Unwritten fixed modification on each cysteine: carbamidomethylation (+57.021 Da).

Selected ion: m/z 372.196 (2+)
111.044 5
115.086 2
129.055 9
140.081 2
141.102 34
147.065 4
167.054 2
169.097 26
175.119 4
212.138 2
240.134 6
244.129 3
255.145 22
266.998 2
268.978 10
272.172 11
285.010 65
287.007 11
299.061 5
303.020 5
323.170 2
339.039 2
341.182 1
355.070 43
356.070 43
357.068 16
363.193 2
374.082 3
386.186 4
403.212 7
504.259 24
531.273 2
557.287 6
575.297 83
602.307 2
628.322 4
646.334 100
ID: PAATMPR
Certainty: 99%
Backbone bonds with an ion: 6 of 6 | Protein match: TOM1-like protein 2 (TOM1L2, Q6ZVM7) | Protein positions: 174-180 | Taxon: Homo sapiens | Precursor neutral mass: 742.377 Da | Order not shown by the fragments: none
Assigned peaks:
y1 175.119
y2 272.172
y3 403.212
y4 504.259
y5 575.297
y6 646.334
b2 169.097
b3 240.134
b4 341.182
y2-NH3 255.145
y3-NH3 386.186
y5-H2O 557.287
y6-H2O 628.322
b4-H2O 323.170
a2 141.102
a3 212.138
prec-H2O++ 363.193
internal AAT 244.129

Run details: Taxonomy: Homo sapiens. The fragments were produced by HCD.